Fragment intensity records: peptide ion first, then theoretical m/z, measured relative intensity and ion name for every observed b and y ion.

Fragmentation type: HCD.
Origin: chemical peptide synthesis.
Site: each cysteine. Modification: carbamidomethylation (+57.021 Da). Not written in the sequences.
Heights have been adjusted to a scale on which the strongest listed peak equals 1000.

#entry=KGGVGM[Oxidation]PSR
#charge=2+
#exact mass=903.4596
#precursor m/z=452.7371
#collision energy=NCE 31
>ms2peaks
776.372 ... 1000 "y8"
719.350 ... 151 "y7"
662.329 ... 28 "y6"
563.261 ... 500 "y5"
546.270 ... 23 "b6"
506.239 ... 33 "y4"
399.235 ... 9 "b5"
359.204 ... 286 "y3"
342.214 ... 168 "b4"
331.668 ... 27 "y6 2+"
262.151 ... 8 "y2"
243.145 ... 67 "b3"
186.124 ... 161 "b2"
175.119 ... 343 "y1"

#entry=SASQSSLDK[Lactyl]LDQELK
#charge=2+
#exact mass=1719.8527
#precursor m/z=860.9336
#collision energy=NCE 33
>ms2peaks
1347.700 ... 1000 "y11"
1260.668 ... 809 "y10"
1173.636 ... 441 "y9"
1060.552 ... 755 "y8"
945.525 ... 559 "y7"
745.409 ... 491 "y6"
632.325 ... 594 "y5"
517.298 ... 477 "y4"
461.199 ... 138 "b5"
389.239 ... 192 "y3"
260.197 ... 455 "y2"
246.108 ... 150 "b3"
159.076 ... 585 "b2"
147.113 ... 535 "y1"

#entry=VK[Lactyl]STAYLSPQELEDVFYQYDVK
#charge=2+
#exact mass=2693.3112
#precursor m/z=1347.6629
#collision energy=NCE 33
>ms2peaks
1061.530 ... 380 "y8"
962.462 ... 596 "y7"
815.393 ... 835 "y6"
524.271 ... 238 "y4"
300.192 ... 1000 "b2"
147.113 ... 593 "y1"

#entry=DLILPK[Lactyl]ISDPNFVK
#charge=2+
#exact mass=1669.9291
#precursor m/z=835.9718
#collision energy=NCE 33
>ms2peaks
1329.741 ... 128 "y11"
1216.657 ... 798 "y10"
1119.604 ... 86 "y9"
919.488 ... 222 "y8"
806.404 ... 216 "y7"
719.372 ... 38 "y6"
665.374 ... 49 "y11 2+"
608.832 ... 345 "y10 2+"
604.345 ... 899 "y5"
507.293 ... 28 "y4"
393.250 ... 38 "y3"
342.202 ... 601 "b3"
246.181 ... 54 "y2"
229.118 ... 1000 "b2"
147.113 ... 160 "y1"

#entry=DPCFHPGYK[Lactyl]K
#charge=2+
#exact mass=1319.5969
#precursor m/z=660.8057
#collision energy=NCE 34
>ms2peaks
948.494 ... 177 "y7"
801.425 ... 176 "y6"
664.366 ... 1000 "y5"
567.314 ... 108 "y4"
510.292 ... 61 "y3"
401.216 ... 20 "y6 2+"
347.229 ... 223 "y2"
213.087 ... 55 "b2"
147.113 ... 156 "y1"

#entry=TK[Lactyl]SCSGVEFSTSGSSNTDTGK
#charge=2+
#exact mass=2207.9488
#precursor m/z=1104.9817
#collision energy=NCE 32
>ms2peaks
1660.730 ... 252 "y17"
1574.664 ... 78 "b15"
1573.698 ... 128 "y16"
1516.676 ... 102 "y15"
1417.608 ... 907 "y14"
1343.578 ... 4 "b12"
1288.565 ... 629 "y13"
1141.497 ... 815 "y12"
1054.465 ... 459 "y11"
953.417 ... 399 "y10"
866.385 ... 345 "y9"
809.364 ... 218 "y8"
787.836 ... 22 "b15 2+"
722.332 ... 269 "y7"
709.307 ... 12 "y14 2+"
693.287 ... 57 "b6"
635.299 ... 250 "y6"
628.777 ... 41 "b11 2+"
571.252 ... 8 "y12 2+"
521.257 ... 222 "y5"
420.209 ... 214 "y4"
389.203 ... 492 "b3"
305.182 ... 246 "y3"
302.171 ... 1000 "b2"
204.134 ... 211 "y2"
147.113 ... 74 "y1"

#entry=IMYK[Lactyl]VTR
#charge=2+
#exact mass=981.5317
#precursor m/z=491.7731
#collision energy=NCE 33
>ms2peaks
869.455 ... 453 "y6"
738.414 ... 1000 "y5"
575.351 ... 248 "y4"
435.231 ... 24 "y6 2+"
375.235 ... 80 "y3"
369.711 ... 79 "y5 2+"
288.179 ... 6 "y4 2+"
276.167 ... 9 "y2"
245.132 ... 74 "b2"
175.119 ... 130 "y1"

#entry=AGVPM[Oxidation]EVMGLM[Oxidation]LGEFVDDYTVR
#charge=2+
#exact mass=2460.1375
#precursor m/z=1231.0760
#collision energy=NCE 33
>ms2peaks
1989.930 ... 64 "y17"
1860.887 ... 73 "y16"
1761.819 ... 281 "y15"
1630.778 ... 231 "y14"
1573.757 ... 110 "y13"
1460.673 ... 158 "y12"
1313.637 ... 598 "y11"
1200.553 ... 1000 "y10"
1143.532 ... 165 "y9"
1117.513 ... 169 "y19 2+"
1014.489 ... 418 "y8"
867.421 ... 187 "y7"
768.352 ... 244 "y6"
700.333 ... 85 "b7"
653.325 ... 555 "y5"
601.265 ... 96 "b6"
538.298 ... 748 "y4"
375.235 ... 191 "y3"
325.187 ... 55 "b4"
274.187 ... 76 "y2"
228.134 ... 100 "b3"
175.119 ... 465 "y1"

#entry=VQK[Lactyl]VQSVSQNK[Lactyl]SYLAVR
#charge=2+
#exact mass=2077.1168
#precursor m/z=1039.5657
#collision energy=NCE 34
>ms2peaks
1850.997 ... 61 "y15"
1650.881 ... 293 "y14"
1551.812 ... 614 "y13"
1423.754 ... 635 "y12"
1336.722 ... 285 "y11"
1237.654 ... 883 "y10"
1150.621 ... 132 "y9"
1022.563 ... 157 "y8"
908.520 ... 63 "y7"
708.404 ... 170 "y6"
621.372 ... 78 "y5"
527.319 ... 124 "b4"
458.309 ... 130 "y4"
428.250 ... 1000 "b3"
345.224 ... 177 "y3"
274.187 ... 81 "y2"
228.134 ... 210 "b2"
175.119 ... 353 "y1"

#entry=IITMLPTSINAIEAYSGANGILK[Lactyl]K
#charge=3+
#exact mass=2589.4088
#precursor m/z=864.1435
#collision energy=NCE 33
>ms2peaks
1620.859 ... 121 "y15"
1506.816 ... 85 "y14"
1435.779 ... 212 "y13"
1322.695 ... 558 "y12"
1193.652 ... 522 "y11"
1155.644 ... 308 "b11"
1122.615 ... 590 "y10"
1066.583 ... 60 "y20 2+"
1010.042 ... 43 "y19 2+"
959.552 ... 1000 "y9"
872.520 ... 796 "y8"
815.499 ... 217 "y7"
744.461 ... 236 "y6"
669.400 ... 67 "b6"
630.419 ... 300 "y5"
573.397 ... 58 "y4"
572.348 ... 299 "b5"
460.313 ... 541 "y3"
459.264 ... 670 "b4"
347.229 ... 556 "y2"
328.223 ... 556 "b3"
227.175 ... 566 "b2"
147.113 ... 291 "y1"

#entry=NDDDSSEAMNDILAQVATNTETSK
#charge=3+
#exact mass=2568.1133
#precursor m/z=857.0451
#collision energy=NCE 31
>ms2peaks
1619.649 ... 15 "b15"
1307.469 ... 194 "b12"
1262.659 ... 10 "y12"
1194.385 ... 288 "b11"
1149.575 ... 66 "y11"
1079.358 ... 29 "b10"
1078.537 ... 170 "y10"
968.470 ... 33 "y18 2+"
965.315 ... 31 "b9"
950.479 ... 243 "y9"
851.411 ... 1000 "y8"
834.275 ... 125 "b8"
780.373 ... 414 "y7"
763.238 ... 150 "b7"
688.375 ... 111 "y13 2+"
679.326 ... 176 "y6"
565.283 ... 104 "y5"
547.163 ... 90 "b5"
475.743 ... 23 "y9 2+"
460.131 ... 45 "b4"
426.209 ... 74 "y8 2+"
335.193 ... 173 "y3"
283.145 ... 121 "y5 2+"
234.145 ... 81 "y2"
147.113 ... 333 "y1"